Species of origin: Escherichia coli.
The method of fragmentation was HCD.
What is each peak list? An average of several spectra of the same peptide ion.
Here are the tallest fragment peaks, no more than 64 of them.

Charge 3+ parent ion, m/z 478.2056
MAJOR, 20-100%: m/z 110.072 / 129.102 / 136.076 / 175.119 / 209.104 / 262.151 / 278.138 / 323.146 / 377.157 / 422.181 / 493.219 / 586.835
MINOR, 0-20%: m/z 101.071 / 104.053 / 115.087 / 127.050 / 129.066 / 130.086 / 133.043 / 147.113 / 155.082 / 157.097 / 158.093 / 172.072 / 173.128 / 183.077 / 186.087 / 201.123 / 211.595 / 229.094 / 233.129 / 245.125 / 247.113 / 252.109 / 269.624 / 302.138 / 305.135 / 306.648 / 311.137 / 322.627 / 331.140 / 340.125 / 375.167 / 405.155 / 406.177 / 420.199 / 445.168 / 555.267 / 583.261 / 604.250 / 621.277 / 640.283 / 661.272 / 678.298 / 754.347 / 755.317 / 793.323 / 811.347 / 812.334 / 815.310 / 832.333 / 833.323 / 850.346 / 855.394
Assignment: AHNPYGDGQAC(+57.02)SR
Confidence: confident, 99%
Other contenders: nothing close
Mods: carbamidomethylation on C11 | Chemical formula: C57H85N21O21S | Monoisotopic mass: 1431.5950 Da | Protein match: UDP-N-acetylglucosamine 2-epimerase (wecB, P27828) | Position in protein: 352-364
Peak identities: 101.071 (immonium Q) | 110.072 (immonium H) | 133.043 (immonium C(cam)) | 136.076 (immonium Y) | 158.093 (y1-NH3) | 175.119 (y1) | 186.087 (int. GQ) | 209.104 (b2) | 211.595 (y3^2) | 245.125 (y2-NH3) | 247.113 (y4^2) | 252.109 (int. HN) | 262.151 (y2) | 302.138 (y5-H2O^2) | 305.135 (b3-H2O) | 323.146 (b3) | 331.140 (y6-NH3^2) | 375.167 (int. NPY) | 405.155 (y3-NH3) | 420.199 (b4) | 422.181 (y3) | 493.219 (y4) | 555.267 (a5) | 583.261 (b5) | 604.250 (y5-NH3) | 621.277 (y5) | 640.283 (b6) | 661.272 (y6-NH3) | 678.298 (y6) | 755.317 (b7) | 793.323 (y7) | 812.334 (b8) | 832.333 (y8-H2O) | 833.323 (y8-NH3) | 850.346 (y8)